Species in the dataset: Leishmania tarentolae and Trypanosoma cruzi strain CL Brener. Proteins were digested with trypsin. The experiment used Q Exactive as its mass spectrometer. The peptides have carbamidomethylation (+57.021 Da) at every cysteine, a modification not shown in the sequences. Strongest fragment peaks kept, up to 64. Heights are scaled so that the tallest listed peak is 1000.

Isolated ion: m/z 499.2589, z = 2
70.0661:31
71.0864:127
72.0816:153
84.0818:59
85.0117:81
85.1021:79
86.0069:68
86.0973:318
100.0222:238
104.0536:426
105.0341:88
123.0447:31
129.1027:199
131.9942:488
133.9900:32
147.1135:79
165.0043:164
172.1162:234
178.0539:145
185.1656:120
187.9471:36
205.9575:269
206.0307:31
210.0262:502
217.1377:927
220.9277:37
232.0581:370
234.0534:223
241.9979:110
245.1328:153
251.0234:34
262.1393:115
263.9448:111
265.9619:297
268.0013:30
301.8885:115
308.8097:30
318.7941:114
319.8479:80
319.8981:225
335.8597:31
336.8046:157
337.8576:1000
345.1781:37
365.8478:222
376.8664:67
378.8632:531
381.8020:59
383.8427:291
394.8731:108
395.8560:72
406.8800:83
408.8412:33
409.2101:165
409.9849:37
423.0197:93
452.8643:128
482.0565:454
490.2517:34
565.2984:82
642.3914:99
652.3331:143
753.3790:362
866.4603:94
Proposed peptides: {"MLTSGVFDK": "95%"}
Modified residues: none; Molecular formula: C44H72N10O14S; Theoretical neutral mass: 996.4950 Da; Precursor mass error: +8.2 ppm; Share of listed intensity explained: 29%; Bond coverage: 7 of 8; Precursor neutral mass: 996.503 Da
Fragment ions:
| m/z | ion |
|---|---|
| 217.1377 | a2+ |
| 104.0536 | Imm-M |
| 753.3790 | y7+ |
| 86.0973 | Imm-L/I |
| 129.1027 | y1-H2O+ |
| 409.2101 | y3+ |
| 72.0816 | Imm-V |
| 245.1328 | b2+ |
| 652.3331 | y6+ |
| 262.1393 | y2+ |
| 866.4603 | y8+ |
| 565.2984 | y5+ |
| 147.1135 | y1+ |
| 84.0818 | Imm-K-NH3 |
| 345.1781 | int. TSGV |
| 490.2517 | p-H2O++ |